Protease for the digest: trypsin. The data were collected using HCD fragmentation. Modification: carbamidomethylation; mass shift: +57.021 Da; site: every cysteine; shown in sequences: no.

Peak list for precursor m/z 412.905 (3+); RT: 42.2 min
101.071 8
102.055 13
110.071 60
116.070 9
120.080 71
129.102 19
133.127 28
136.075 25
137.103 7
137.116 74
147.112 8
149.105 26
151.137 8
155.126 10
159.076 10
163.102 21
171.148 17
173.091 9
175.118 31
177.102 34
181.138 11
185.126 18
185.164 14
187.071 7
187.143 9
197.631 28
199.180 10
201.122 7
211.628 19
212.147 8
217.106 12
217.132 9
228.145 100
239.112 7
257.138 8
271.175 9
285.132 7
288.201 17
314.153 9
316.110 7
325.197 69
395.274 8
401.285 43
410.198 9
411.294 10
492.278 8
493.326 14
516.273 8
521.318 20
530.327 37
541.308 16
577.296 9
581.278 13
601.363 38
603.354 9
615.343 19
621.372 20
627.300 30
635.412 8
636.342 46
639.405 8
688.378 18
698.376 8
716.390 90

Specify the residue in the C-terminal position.
Arginine (R)

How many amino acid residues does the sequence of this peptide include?
The peptide has 11 residues.

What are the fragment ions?
mz,ion
175.118,y1+ +R
288.201,y2+ +L
401.285,y3+ +I
530.327,y4+ +E
601.363,y5+ +A
716.390,y6+ +D
228.145,b2+ +RA
325.197,b3+ +P
163.102,b3++
211.628,b4++ +P
521.318,b5+ +V
636.342,b6+ +D
271.175,y2-NH3+
698.376,y6-H2O+
410.198,b8-NH3++
159.076,int DA-CO
187.071,int DA
316.110,int DAE
102.055,immonium E

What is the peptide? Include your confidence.
* RAPPVDAEILR	99%

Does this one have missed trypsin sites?
1 altogether: after R1.

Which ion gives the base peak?
mz=228.145; ion=b2+; description=the first 2 residues (RA), charge 1+

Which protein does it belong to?
PAN2-PAN3 deadenylation complex catalytic subunit PAN2 (PAN2, Q504Q3), residues 422 to 432.

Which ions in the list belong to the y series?
y1, y2, y3, y4, y5 and y6.